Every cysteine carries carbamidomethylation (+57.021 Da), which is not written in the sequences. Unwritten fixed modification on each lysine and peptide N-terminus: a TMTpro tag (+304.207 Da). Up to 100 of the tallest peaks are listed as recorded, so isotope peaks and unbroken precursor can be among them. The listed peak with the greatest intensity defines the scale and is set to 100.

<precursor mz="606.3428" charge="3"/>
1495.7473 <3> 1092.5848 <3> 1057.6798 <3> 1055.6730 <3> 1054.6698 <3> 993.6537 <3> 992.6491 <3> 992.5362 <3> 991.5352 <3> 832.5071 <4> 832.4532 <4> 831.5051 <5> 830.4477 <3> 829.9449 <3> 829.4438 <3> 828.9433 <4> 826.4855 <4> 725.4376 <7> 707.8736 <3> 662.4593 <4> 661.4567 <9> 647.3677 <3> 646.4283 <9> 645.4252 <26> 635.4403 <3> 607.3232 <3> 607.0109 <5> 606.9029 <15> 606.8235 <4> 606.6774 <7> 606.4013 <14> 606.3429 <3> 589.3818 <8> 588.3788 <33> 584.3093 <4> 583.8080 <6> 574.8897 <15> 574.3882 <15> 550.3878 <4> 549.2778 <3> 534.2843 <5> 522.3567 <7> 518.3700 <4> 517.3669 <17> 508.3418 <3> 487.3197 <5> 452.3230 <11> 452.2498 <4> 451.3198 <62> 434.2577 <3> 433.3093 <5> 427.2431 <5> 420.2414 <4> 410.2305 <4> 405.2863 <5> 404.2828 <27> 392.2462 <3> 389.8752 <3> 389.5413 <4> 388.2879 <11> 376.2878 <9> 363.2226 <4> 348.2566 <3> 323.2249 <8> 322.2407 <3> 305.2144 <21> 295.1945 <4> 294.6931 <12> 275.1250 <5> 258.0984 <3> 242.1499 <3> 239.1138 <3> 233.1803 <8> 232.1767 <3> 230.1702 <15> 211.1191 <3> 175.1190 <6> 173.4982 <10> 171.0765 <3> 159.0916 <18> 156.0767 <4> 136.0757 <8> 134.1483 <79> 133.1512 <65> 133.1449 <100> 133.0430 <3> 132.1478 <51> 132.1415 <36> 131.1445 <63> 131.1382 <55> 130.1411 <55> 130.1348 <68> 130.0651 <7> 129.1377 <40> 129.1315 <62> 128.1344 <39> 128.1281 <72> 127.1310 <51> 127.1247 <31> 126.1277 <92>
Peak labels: [(133.1449, "reporter"), (126.1277, "reporter"), (134.1483, "reporter"), (128.1281, "reporter"), (130.1348, "reporter"), (133.1512, "reporter"), (131.1445, "reporter"), (129.1315, "reporter"), (451.3198, "y1"), (130.1411, "reporter"), (131.1382, "reporter"), (127.1310, "reporter"), (132.1478, "reporter"), (129.1377, "reporter"), (128.1344, "reporter"), (132.1415, "reporter"), (588.3788, "y2"), (127.1247, "reporter"), (404.2828, "b1"), (645.4252, "b3"), (305.2144, "intact tag"), (159.0916, "imm. W"), (517.3669, "b2"), (294.6931, "y2++"), (452.3230, "y1 isotope"), (646.4283, "b3 isotope"), (376.2878, "a1"), (589.3818, "y2 isotope"), (725.4376, "y3"), (275.1250, "int HH"), (405.2863, "b1 isotope"), (831.5051, "b4"), (433.3093, "y1-H2O"), (363.2226, "y3++"), (518.3700, "b2 isotope"), (295.1945, "y2++ isotope"), (832.5071, "b4 isotope"), (826.4855, "y4"), (133.0430, "imm. C(cam)"), (242.1499, "int IQ"), (239.1138, "int TH"), (991.5352, "b5"), (1092.5848, "b6"), (606.3429, "p+++"), (211.1191, "int TH-CO"), (992.5362, "b5 isotope")]
Peptide call: VIQWCTHHK
Est. probability: 99%
Mods: only the fixed ones; Monoisotopic mass: 1816.0063 Da; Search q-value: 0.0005; Neutral mass: 1816.007 Da

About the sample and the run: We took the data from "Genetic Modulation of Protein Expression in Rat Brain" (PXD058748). Organism: Rattus norvegicus. Sample details: material: whole brain. Digestion enzyme: trypsin. Instrument used: Orbitrap Fusion. Fragmentation used: HCD.